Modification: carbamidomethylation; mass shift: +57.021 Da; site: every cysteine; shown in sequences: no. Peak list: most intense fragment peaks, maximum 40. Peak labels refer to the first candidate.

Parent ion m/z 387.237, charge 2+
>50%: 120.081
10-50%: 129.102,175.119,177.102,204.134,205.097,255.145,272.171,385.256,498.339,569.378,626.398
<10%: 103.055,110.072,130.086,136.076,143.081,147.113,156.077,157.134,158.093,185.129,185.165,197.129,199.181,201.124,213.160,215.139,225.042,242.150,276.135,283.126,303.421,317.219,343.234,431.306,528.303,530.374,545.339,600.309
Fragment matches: immonium F at 120.081 | internal AL-CO at 157.134 | y1-NH3 at 158.093 | y1 at 175.119 | a2 at 177.102 | internal AL at 185.129 | b2 at 205.097 | internal GAL at 242.150 | y2-NH3 at 255.145 | y2 at 272.171 | b3 at 276.135 | y3 at 385.256 | y4 at 498.339 | y5 at 569.378 | y6 at 626.398
Candidates: {"FGALIPR": 0.99}
PTMs: none | Matched intensity: 70% | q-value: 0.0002 | Taxon: Mycobacterium tuberculosis

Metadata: Organisms in this study: Homo sapiens and Mycobacterium tuberculosis H37Rv. Proof-of-concept study testing whether pulmonary tuberculosis can be diagnosed from exhaled breath condensate (EBC) by detecting Mycobacterium tuberculosis lipids, lipoarabinomannan and proteins. Label-free proteomics compared individual EBCs from smear-positive adult TB patients and culture- or smear-positive children with healthy adults, healthy children and adults with bacterial pneumonia, and followed some children during anti-TB treatment. The sample: material: exhaled breath condensate; extract: total protein, trypsin digest. Digested with trypsin. The spectra were recorded on Q Exactive HF-X.